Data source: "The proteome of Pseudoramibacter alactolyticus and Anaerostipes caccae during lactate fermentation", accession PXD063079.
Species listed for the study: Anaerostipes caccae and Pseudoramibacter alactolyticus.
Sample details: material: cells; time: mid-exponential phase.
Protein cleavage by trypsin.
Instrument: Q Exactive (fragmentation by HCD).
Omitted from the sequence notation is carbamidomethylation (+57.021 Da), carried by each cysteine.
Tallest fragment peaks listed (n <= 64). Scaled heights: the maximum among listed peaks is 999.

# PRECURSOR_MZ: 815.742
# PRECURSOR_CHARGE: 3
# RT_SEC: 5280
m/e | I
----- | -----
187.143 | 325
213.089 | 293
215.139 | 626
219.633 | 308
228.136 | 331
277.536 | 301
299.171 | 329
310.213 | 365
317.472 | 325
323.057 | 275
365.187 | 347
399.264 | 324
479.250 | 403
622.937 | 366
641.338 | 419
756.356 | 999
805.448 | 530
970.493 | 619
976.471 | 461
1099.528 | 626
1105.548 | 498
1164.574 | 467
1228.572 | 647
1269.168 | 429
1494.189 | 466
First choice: ITIAMGSITDTIEETIDYLM(ox)AK, probability 90%
Modified residues: oxidation on M20
Chemical formula: C106H177N23O38S2
Monoisotopic mass: 2444.2066 Da
Matched intensity: 57%
Backbone bonds with an ion: 8 of 21
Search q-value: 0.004
Protein match: Pyruvate:ferredoxin oxidoreductase (nifJ, E6MEU9)
Residues: 277-298
Species: Pseudoramibacter alactolyticus
Neutral mass: 2444.204 Da
Stretches of unproven order: I1-T2, I3-A4, M5-I12, T15-I16, Y18-L19, M20-K22
Assignments: 187.143 [a2], 215.139 [b2], 310.213 [b3-H2O], 365.187 [y3], 399.264 [b4], 641.338 [y5], 756.356 [y6], 805.448 [y7-CH4SO], 970.493 [y8], 1099.528 [y9], 1164.574 [y10-CH4SO], 1228.572 [y10]